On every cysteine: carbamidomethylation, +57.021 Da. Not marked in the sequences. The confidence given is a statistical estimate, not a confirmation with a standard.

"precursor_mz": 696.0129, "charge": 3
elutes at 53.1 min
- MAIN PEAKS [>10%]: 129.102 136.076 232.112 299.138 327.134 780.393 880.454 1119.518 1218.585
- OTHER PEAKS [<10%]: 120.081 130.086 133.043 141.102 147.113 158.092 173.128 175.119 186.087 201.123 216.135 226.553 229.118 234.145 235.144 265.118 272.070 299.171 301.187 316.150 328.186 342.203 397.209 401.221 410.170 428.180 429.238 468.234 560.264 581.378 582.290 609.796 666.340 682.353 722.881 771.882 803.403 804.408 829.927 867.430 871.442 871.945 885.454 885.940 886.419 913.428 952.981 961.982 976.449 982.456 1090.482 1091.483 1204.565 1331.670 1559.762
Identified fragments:
m/z 147.11: y1
m/z 234.15: y2
m/z 397.21: y3
m/z 582.29: y5
m/z 867.43: y7
m/z 982.46: y8
m/z 1119.52: y9
m/z 560.26: y9^2
m/z 1218.59: y10
m/z 609.80: y10^2
m/z 1331.67: y11
m/z 666.34: y11^2
m/z 722.88: y12^2
m/z 780.39: y13^2
m/z 829.93: y14^2
m/z 880.45: y15^2
m/z 961.98: y16^2
m/z 327.13: b2
m/z 428.18: b3
m/z 129.10: y1-18
m/z 130.09: y1-17
m/z 216.14: y2-18
m/z 771.88: y13-17^2
m/z 871.44: y15-18^2
m/z 871.95: y15-17^2
m/z 952.98: y16-18^2
m/z 410.17: b3-18
m/z 299.14: a2
m/z 158.09: int NA-28
m/z 173.13: int TV-28
m/z 186.09: int NA
m/z 201.12: int TV
m/z 229.12: int DI
m/z 265.12: int YT
m/z 316.15: int TVD
m/z 328.19: int VDI
m/z 342.20: int DII
m/z 136.08: imm. Y
Peptide matches:
* YYTVDIIVHDRENAYSK (confidence 99%)
Mods: none; Chemical formula: C94H140N24O30; Monoisotopic mass: 2085.0167 Da; Bond coverage: 14 of 16; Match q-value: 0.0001

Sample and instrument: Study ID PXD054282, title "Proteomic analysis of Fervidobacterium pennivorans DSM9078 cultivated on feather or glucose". Sampled organism(s): Fervidobacterium pennivorans DSM 9078. Conditions of this sample: strain: DSM 9078; genome: CP003260. The enzyme used for digestion was trypsin. Analysis was carried out on Orbitrap Exploris 480.